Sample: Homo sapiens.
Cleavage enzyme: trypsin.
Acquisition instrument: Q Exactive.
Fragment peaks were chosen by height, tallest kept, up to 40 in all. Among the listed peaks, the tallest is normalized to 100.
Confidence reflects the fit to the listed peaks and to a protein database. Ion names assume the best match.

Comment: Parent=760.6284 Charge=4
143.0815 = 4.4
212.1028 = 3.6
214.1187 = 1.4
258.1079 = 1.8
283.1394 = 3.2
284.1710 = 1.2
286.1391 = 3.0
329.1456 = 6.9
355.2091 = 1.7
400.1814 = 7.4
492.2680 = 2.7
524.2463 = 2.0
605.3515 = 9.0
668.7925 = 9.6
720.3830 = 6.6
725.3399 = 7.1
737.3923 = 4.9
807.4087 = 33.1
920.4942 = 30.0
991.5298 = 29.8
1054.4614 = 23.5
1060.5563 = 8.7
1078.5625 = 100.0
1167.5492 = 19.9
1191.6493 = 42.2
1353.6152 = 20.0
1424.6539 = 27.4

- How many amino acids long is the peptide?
  29 amino acid residues.

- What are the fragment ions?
  1078.5625 (y10), 1191.6493 (y11), 807.4087 (y7), 920.4942 (y8), 991.5298 (y9), 605.3515 (y5), 1060.5563 (y10-H2O), 400.1814 (b4), 329.1456 (b3), 720.3830 (y6), 737.3923 (y14++), 143.0815 (b1), 212.1028 (int(PN)), 283.1394 (int(PNA)), 492.2680 (y4), 258.1079 (int(ADA)), 355.2091 (y3), 214.1187 (b2), 284.1710 (y2)

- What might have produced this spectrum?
  #1 (+43.01)-VADALTNAVAHVDDMPNALSALSDLHAHK - good, 90%